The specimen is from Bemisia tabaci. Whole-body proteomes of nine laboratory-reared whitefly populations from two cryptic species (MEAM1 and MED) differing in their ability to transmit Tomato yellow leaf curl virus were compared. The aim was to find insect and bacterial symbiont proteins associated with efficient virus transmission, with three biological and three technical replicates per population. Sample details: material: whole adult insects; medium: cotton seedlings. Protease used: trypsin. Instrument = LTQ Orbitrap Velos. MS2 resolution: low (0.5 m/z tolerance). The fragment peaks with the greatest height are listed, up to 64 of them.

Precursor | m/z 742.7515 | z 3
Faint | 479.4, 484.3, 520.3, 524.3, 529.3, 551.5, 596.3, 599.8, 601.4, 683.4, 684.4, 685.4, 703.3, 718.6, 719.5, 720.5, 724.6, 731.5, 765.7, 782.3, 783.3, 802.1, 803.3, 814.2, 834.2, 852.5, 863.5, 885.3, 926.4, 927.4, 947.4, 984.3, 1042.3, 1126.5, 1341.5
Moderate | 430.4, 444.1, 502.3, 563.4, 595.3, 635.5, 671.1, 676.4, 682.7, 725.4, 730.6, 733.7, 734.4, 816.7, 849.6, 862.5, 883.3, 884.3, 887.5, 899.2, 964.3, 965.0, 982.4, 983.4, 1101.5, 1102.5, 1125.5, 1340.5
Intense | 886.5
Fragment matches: y4 at 430.4, y5 +V at 529.3, y6 +F at 676.4, y8 +PI at 886.5, y9(2+) +A at 479.4, y11 +PA at 1125.5, y11(2+) at 563.4, y15(2+) at 718.6, y17(2+) +PV at 816.7, y18(2+) +A at 852.5, y21(2+) +PGA at 965.0, b6 at 524.3, b7 +A at 595.3, b10 +PVA at 862.5, b13 +PAA at 1101.5, b13(2+) at 551.5, b14(2+) +P at 599.8, b15(2+) +A at 635.5, b16(2+) +A at 671.1, b19(2+) +PIF at 849.6, b20(2+) +V at 899.2, b21(2+) +P at 947.4, b7+i at 596.3, b10+i at 863.5, b13+i at 1102.5, y11+i at 1126.5
Proposed peptide: AQVPGAAPVAPAAPAAPIFVPTGR (prob. 0.99)
Modified residues: none | Formula: C103H164N28O27 | Mass error: +0.3 ppm | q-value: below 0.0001 | Protein match: Cuticular protein (BEMITA_LOCUS6402, A0A9P0A943) | Residues: 327-350 | Organism: Bemisia tabaci